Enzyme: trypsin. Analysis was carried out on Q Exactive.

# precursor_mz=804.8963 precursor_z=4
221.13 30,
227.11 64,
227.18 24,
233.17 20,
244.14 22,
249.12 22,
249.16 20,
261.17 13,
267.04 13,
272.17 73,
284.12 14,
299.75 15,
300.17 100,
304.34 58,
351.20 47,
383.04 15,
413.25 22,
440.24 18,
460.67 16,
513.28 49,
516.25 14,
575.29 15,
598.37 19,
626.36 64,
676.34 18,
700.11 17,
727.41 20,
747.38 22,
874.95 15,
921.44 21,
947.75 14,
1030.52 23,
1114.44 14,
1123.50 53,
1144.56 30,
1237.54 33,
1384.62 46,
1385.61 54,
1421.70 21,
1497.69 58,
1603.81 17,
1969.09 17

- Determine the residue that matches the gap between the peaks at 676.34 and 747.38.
  The interval measures 71.04 and matches alanine (A), residue mass 71.04.

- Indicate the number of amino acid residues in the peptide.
  The peptide has 29 residues.

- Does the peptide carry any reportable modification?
  No, there is none to report.

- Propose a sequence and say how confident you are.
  {"SRPATITSTDNYLWILFNSDSSATSHGFK": "99%"}

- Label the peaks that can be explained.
  227.11 b2-NH3
227.18 internal IL
244.14 b2
272.17 internal LW-CO
300.17 internal LW
351.20 y3
413.25 internal LWI
513.28 b5
575.29 y5
598.37 a6
626.36 b6
676.34 y6
727.41 b7
747.38 y7
921.44 y9
1030.52 b10
1123.50 y11
1144.56 b11
1237.54 y12
1384.62 y13
1385.61 y13 isotope
1497.69 y14

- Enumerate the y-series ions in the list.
  y3, y5, y6, y7, y9, y11, y12, y13 and y14.

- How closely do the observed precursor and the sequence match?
  The m/z should be 804.8954 in theory, so the error is +1.2 ppm.